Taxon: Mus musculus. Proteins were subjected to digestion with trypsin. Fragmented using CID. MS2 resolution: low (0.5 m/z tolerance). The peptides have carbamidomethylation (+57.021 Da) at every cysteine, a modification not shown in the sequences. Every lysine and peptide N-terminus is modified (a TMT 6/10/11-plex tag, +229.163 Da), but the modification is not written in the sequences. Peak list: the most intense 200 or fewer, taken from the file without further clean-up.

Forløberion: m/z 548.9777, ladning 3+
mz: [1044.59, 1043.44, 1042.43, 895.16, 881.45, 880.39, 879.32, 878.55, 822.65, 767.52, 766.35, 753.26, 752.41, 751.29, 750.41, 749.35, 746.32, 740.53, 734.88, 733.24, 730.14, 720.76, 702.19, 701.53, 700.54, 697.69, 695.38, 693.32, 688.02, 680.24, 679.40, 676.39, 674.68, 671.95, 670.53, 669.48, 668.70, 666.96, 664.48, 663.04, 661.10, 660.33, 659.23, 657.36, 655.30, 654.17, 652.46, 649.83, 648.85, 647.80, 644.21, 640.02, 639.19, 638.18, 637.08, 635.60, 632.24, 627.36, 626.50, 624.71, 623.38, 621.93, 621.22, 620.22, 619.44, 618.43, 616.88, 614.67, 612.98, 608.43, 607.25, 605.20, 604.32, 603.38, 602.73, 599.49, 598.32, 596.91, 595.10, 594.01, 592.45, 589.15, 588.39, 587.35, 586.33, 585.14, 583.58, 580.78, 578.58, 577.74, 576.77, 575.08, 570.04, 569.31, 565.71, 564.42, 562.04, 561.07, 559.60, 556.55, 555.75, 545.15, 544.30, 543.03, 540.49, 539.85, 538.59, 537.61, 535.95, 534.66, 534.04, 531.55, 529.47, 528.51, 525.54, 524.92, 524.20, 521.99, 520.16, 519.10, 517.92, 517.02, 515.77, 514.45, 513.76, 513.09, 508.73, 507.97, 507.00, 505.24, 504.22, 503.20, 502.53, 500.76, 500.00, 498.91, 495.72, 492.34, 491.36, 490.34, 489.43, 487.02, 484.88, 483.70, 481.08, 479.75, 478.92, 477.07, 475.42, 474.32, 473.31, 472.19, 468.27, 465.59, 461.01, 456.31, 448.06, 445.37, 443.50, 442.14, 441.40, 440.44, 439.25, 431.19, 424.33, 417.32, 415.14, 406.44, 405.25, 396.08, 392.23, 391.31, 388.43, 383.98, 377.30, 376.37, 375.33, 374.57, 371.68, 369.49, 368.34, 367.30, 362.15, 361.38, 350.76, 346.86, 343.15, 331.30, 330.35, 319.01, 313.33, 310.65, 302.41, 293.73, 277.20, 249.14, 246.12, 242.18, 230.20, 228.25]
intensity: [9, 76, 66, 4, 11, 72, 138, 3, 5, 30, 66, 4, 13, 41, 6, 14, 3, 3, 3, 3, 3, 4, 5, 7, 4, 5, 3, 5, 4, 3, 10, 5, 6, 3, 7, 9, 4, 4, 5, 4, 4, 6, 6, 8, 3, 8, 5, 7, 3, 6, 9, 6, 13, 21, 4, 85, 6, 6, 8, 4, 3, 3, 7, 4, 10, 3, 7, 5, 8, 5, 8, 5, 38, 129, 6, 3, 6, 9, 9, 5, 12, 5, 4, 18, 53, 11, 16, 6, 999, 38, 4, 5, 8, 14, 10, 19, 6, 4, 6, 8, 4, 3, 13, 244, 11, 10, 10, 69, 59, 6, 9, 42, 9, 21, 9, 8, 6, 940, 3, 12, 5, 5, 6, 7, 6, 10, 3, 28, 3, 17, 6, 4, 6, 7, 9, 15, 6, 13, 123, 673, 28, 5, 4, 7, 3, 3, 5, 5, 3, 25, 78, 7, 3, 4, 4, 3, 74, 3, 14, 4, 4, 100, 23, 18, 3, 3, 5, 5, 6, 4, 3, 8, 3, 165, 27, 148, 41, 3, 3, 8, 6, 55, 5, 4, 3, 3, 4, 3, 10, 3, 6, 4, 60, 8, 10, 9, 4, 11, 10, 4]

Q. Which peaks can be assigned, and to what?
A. b7^2 (578.58), b6^2 (521.99), y2 (490.34), precursor-H2O^3 (543.03), y4^2 (383.98), y1 or b4^2 (376.37), b5 (879.32), y3 (603.38), y2 isotope (491.36), b5^2 (440.44), b8^2 (635.60), y2-NH3 (473.31), y5^2 (448.06), b5 isotope (880.39), y4 (766.35), b6 (1042.43), b4-H2O^2 (367.30), y3-NH3 (586.33), b4 (751.29), y3 isotope (604.32), y4 isotope (767.52), y2-NH3 isotope (474.32), b3 (638.18), y3-NH3 isotope (587.35), b4 isotope (752.41)

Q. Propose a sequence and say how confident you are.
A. CFTLQYLNK
Confidence: confident

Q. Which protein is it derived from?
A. Microtubule-associated protein 1B (Map1b, P14873), residues 382 to 390.

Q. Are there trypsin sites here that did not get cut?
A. No.